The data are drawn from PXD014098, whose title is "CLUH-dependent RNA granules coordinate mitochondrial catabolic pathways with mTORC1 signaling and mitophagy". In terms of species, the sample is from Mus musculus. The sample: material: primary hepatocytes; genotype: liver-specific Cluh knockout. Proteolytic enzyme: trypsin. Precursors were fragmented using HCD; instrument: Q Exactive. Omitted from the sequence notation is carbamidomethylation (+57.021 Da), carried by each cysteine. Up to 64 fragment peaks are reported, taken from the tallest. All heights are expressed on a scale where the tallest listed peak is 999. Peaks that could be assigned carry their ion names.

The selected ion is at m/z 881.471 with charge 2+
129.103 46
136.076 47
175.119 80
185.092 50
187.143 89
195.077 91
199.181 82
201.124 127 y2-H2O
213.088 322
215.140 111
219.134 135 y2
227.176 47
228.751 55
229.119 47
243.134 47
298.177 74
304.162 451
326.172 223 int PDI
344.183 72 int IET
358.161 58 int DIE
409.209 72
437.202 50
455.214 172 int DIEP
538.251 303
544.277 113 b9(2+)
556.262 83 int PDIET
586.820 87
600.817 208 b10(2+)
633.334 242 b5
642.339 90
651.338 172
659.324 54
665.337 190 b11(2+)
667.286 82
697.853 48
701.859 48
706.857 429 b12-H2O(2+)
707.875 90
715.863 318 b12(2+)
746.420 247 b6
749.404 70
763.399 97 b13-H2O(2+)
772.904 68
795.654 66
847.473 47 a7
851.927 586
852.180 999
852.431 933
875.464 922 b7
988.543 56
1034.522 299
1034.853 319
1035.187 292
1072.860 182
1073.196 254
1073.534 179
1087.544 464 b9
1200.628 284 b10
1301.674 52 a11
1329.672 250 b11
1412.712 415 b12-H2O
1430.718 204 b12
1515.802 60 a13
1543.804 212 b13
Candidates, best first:
#1 FRTIDIEPDIETLLS - confident, 99%
Mods: none | Calculated mass: 1760.9196 Da | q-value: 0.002 | Source protein: Glutathione peroxidase 1 (Gpx1, P11352) | Protein positions: 181-195 | Protein's organism: Mus musculus | Cleavage: one end was not made by the enzyme | Order not fixed by the main ion series: F1-D5, P8-D9, L14-S15